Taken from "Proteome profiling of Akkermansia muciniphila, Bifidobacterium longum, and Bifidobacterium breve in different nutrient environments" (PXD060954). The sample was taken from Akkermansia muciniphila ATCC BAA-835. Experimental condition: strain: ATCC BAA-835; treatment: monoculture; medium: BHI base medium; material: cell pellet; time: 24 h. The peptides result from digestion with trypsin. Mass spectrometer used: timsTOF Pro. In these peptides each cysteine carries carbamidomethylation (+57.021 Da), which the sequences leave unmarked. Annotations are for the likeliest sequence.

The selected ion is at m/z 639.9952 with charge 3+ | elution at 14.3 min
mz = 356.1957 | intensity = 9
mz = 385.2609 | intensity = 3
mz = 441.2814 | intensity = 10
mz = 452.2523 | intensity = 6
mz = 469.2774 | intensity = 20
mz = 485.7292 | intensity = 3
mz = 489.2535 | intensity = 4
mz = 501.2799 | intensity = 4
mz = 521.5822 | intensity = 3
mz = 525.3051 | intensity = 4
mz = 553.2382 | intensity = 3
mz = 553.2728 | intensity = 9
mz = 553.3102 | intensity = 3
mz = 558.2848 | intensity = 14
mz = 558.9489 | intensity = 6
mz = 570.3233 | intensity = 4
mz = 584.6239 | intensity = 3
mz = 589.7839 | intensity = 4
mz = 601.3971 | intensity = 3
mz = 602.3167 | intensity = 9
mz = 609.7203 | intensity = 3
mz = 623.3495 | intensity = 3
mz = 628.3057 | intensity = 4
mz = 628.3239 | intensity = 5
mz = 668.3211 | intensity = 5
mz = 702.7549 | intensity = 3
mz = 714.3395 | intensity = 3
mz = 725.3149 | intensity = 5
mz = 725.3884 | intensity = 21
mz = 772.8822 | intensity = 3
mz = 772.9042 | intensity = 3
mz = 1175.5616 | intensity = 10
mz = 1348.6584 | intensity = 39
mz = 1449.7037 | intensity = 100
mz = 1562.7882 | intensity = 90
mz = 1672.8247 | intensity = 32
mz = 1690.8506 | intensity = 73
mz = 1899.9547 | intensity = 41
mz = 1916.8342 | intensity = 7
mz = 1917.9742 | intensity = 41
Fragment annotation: 385.2609 y3 +RPL, 725.3884 y6 +PEN, 553.2728 y9++ +EHN, 1348.6584 y12 +ATA, 1449.7037 y13 +T, 1562.7882 y14 +L, 1690.8506 y15 +Q, 356.1957 b4, 469.2774 b5 +L, 570.3233 b6 +T, 452.2523 b5-NH3, 623.3495 b7-H2O, 441.2814 a5, 1917.9742 parent
Call: GGIQLTATAEHNPENRPL
Estimated probability: 90%
Modified residues: none
Chemical formula: C81H132N26O28
Bond coverage: 7 of 17
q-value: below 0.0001
Neutral mass: 1916.964 Da
Stretches of unproven order: G1-I3, A7-A9, E10-N12, P13-N15, R16-L18